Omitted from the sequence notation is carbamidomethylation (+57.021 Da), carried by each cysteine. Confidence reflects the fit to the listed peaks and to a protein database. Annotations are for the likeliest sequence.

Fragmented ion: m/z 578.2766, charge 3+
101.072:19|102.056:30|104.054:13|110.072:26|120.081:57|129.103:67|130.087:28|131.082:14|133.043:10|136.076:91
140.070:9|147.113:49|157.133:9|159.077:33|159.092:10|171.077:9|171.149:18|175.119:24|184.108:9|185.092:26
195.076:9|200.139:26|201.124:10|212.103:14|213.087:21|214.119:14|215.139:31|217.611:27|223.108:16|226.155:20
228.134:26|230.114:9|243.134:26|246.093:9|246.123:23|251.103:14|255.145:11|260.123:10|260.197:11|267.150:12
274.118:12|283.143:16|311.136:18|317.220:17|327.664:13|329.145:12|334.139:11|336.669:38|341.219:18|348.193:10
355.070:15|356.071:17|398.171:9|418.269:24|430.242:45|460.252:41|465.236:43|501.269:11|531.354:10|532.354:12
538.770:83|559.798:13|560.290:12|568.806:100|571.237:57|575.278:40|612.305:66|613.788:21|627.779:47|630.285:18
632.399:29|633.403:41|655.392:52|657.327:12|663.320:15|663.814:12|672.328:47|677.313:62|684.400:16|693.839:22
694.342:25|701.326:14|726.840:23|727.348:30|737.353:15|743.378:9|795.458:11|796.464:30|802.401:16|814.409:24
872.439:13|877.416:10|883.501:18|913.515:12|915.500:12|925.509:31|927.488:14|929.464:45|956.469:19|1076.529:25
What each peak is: F immonium 120.081, a2 131.082, C(cam) immonium 133.043, Y immonium 136.076, b2 159.077, y1 175.119, b3 260.123, b4-H2O 329.145, int. SYF 398.171, y4 430.242, y9 2+ 465.236, y10 2+ 538.770, y11 2+ 612.305, y6 655.392, y12 2+ 693.839, y12 2+ 13C 694.342, y13 2+ 737.353, y8 872.439, y9 929.464, y10 1076.529
Candidates, best first:
1. TGTSYFFGGCPKPASR (prob. 0.99)
Monoisotopic mass: 1731.8039 Da | Cleavages seen: 10 of 15 | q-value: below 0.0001 | Protein: Contactin-associated protein 1 (CNTNAP1, P78357) | Order taken from the database: T1-G2, G9-C10, P11-K12, P13-S15
Probably mixed in: QTEYTLTGLK/2 at m/z 577.31, with y1 147.113, b2 230.114, y2 260.197, y3 317.220, y4 418.269, y5 531.354, y6 632.399, y7 795.458

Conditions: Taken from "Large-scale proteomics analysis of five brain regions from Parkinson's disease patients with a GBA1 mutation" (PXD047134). Source species: Homo sapiens. Conditions of this sample: material: brain tissue; clinical group: idiopathic Parkinson's disease. Proteins were cut into peptides with trypsin. Acquisition details: instrument Q Exactive HF, fragmentation HCD.